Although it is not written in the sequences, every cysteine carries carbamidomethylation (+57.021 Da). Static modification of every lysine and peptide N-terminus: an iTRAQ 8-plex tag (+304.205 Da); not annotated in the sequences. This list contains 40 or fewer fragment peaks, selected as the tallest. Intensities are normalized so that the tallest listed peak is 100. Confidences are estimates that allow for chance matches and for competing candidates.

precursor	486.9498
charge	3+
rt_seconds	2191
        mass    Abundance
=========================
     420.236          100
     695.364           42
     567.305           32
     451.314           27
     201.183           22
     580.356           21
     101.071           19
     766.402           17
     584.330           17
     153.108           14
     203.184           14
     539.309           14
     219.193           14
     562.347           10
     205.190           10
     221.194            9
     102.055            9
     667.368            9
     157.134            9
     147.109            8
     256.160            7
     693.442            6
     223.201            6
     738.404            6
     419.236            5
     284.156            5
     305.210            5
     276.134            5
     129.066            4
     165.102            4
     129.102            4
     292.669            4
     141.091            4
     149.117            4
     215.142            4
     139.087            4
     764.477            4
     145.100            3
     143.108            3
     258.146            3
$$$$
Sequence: DFQALEK (near certain, 99%)
Modified residues: only the fixed ones
Formula: C52[13C]14H107N15[15N]2O19
Calculated monoisotopic mass: 1457.8340 Da
Precursor error: -4.4 ppm
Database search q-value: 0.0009
Residues the ladder does not order: none
Marked peaks: 451.314 is y1; 580.356 is y2; 693.442 is y3; 764.477 is y4; 420.236 is b1; 567.305 is b2; 695.364 is b3; 766.402 is b4; 562.347 is y2-H2O; 539.309 is a2; 667.368 is a3; 738.404 is a4; 276.134 is internal-FQ; 101.071 is immonium Q; 102.055 is immonium E; 305.210 is whole tag

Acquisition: Material from Capra hircus was analysed. Experimental condition: strain: Anhui white goat; material: ovary; itraq mix: prepubertal and pubertal ovaries. Protease: trypsin. Run on Q Exactive HF.